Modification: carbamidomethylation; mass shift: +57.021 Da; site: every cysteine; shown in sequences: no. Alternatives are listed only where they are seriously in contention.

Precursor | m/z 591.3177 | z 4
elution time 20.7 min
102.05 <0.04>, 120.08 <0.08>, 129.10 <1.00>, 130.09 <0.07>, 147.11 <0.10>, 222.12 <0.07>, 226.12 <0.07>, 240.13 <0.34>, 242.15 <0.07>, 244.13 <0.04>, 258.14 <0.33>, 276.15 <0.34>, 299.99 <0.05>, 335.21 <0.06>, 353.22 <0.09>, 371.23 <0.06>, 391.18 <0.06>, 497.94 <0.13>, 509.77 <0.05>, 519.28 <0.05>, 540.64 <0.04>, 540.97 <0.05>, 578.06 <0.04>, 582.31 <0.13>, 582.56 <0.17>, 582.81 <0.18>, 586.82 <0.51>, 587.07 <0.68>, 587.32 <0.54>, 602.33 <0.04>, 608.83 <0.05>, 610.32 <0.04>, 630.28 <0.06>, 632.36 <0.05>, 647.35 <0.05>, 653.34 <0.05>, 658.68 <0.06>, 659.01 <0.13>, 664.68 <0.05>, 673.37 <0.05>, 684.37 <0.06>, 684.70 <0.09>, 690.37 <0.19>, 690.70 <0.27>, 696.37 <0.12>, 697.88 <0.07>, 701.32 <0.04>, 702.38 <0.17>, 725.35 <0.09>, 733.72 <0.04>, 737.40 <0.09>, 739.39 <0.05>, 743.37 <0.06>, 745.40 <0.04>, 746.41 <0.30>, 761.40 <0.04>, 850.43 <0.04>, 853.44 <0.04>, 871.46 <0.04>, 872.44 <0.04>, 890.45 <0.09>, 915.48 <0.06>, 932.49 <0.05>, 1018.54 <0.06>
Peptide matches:
  EKLQEDKPTFKKEEIKDEK [0.99]
Mods: none
Chemical formula: C104H172N26O36
Calculated mass: 2361.2428 Da
Bonds covered: 15 of 18
Taxon: Homo sapiens
Fragment ions:
- 102.05: a1
- 120.08: imm(F)
- 129.10: y1-H2O
- 130.09: y1-NH3
- 147.11: y1
- 240.13: b2-H2O
- 242.15: int. LQ
- 244.13: int. DK
- 258.14: b2
- 276.15: y2
- 353.22: b3-H2O
- 371.23: b3
- 391.18: y3
- 497.94: y12 3+
- 509.77: y8 2+
- 519.28: y4
- 540.64: y13 3+
- 540.97: y13 3+ isotope
- 586.82: precursor-H2O 4+
- 587.07: precursor-NH3 4+
- 587.32: precursor-NH3 4+ isotope
- 610.32: b5-H2O
- 632.36: y5
- 647.35: y10 2+
- 664.68: y16 3+
- 696.37: b17 3+
- 697.88: y11 2+
- 702.38: y17 3+
- 725.35: b6-H2O
- 737.40: y12-H2O 2+
- 739.39: b18 3+
- 746.41: y12 2+
- 761.40: y6
- 853.44: b7-H2O
- 871.46: b7
- 872.44: y7-H2O
- 890.45: y7
- 932.49: y15 2+
- 1018.54: y8

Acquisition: The material is from Homo sapiens. Tissue homogenised in OFFGel buffer (urea, thiourea, DTT); 2 mg protein OFFGel fractionated (pH 3-10, 12 fractions); acetone precipitation, reduction, alkylation, trypsin digestion, stage-tip cleanup; 120 min acetonitrile gradient on Q Exactive, DDA. The proteins had been digested by trypsin. Spectra were acquired by HCD fragmentation.